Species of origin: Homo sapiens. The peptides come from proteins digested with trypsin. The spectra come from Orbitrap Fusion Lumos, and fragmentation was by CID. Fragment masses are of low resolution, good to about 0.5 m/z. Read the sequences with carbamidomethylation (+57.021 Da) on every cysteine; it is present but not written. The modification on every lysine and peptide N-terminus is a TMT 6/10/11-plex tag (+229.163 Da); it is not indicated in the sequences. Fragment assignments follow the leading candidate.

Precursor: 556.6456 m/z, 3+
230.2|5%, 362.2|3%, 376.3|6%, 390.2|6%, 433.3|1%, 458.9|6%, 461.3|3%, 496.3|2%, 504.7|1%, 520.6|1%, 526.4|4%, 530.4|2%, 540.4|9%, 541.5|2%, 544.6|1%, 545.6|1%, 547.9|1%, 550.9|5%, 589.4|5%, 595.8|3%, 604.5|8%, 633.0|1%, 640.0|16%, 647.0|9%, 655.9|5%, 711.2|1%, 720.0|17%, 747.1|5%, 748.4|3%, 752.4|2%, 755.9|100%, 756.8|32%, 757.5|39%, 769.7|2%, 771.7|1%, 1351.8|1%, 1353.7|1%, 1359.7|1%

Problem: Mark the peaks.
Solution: 376.3 = y1, 458.9 = y7(2+), 604.5 = y10(2+), 640.0 = y11(2+), 390.2 = b1, 461.3 = b2, 752.4 = b5, 647.0 = b11(2+), 362.2 = a1, 550.9 = p-H2O(3+)

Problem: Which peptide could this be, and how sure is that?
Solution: CASGFLLAADGK, very high

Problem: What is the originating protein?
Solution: Fibulin-2 (FBLN2, P98095), residues 928 to 939.

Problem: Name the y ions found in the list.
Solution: y1, y7, y10 and y11.